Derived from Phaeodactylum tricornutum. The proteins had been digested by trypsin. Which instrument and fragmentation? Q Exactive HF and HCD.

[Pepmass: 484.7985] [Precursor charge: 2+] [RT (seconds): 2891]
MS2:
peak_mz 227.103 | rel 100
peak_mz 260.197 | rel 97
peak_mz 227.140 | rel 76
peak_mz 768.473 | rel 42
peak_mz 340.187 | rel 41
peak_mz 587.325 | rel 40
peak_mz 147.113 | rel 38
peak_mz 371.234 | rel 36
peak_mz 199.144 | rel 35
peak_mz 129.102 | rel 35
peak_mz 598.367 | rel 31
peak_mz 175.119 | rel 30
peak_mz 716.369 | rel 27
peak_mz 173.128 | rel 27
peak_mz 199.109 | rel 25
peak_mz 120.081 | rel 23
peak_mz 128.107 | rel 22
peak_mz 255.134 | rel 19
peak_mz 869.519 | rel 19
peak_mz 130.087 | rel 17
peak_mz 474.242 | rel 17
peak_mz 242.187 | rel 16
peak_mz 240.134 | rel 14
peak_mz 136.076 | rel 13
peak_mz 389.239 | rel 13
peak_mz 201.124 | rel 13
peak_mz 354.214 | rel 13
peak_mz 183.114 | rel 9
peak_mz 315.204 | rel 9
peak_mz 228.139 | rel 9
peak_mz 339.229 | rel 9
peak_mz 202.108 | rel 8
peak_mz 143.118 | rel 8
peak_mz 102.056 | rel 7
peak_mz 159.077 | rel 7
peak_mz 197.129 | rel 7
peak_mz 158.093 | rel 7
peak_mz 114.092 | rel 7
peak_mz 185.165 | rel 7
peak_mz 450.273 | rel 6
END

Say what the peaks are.
175.119,y1
768.473,y7
869.519,y8
201.124,b2
371.234,b4
158.093,y1-NH3
354.214,y3-NH3
183.114,b2-H2O
240.134,b3-H2O
173.128,a2

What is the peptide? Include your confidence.
VTGLNLPVR
Chance of being right: 99%
Not ruled out: none

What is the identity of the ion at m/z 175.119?
The ion observed at m/z 175.119 is y1. It represents the last residue (R), charge 1+.

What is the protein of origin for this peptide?
sulfate adenylyltransferase (PHATRDRAFT_42282, B7GA44), residues 155 to 163.

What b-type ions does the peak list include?
b2 and b4.

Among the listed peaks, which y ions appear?
y1, y7 and y8.